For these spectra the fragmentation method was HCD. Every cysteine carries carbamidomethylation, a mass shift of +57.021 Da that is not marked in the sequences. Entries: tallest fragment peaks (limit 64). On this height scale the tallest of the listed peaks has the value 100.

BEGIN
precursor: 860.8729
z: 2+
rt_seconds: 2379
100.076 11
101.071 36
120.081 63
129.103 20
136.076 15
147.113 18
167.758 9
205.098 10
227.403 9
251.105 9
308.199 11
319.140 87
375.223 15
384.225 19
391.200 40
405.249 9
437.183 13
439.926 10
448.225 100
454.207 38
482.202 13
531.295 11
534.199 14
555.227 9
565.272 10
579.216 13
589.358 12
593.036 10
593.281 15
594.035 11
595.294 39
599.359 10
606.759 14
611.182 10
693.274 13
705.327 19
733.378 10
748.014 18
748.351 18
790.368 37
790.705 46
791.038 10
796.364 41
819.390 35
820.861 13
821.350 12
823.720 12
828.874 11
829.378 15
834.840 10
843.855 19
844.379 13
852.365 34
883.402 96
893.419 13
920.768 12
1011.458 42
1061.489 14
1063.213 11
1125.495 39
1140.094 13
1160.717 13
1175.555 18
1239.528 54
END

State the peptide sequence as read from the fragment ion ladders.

The precursor sits at m/z 860.8729 with charge 2+, so the neutral mass is 1719.731 Da.

y series (read from the C-terminus; start 19.018, water plus a proton):
y1 147.113: +128.095 = K
y3 391.200: +244.087 = tentatively D + E, or M(+15.99) + P, order unknown
y4 448.225: +57.025 = G
y5 595.294: +147.069 = F
y7 796.364: +201.070 = tentatively N + S, order unknown
y8 883.402: +87.038 = S
y9 1011.458: +128.056 = Q
y10 1125.495: +114.037 = N
y11 1239.528: +114.033 = N
Mass difference, last y ion to MH+: 481.21 = residues left unassigned

b series | from N-terminus | start H+ (1.007):
b2 205.098: +204.091 = tentatively F + G, order unknown
b3 319.140: +114.042 = N
b4 482.202: +163.062 = Y

What the steps support is [204.091]NYNNQS[201.070]FG[244.087]K; they leave the rest open.

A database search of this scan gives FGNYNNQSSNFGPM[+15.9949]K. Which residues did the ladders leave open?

204.091 = FG (calculated 204.090)
201.070 = SN (calculated 201.075)
244.087 = PM[+15.9949] (calculated 244.088)
Total: 1719.731 Da calculated, 1719.731 Da from the precursor.

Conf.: 99%
What each peak is:
147.113,y1
391.200,y3
448.225,y4
595.294,y5
796.364,y7
883.402,y8
1011.458,y9
1125.495,y10
1239.528,y11
205.098,b2
319.140,b3
482.202,b4
129.103,y1-H2O
384.225,y4-CH4SO
531.295,y5-CH4SO
579.216,b5-NH3
693.274,b6-NH3
454.207,a4
828.874,precursor-CH4SO^2+
852.365,precursor-NH3^2+
101.071,imm. Q
120.081,imm. F
136.076,imm. Y
829.378,precursor-CH4SO^2+ isotope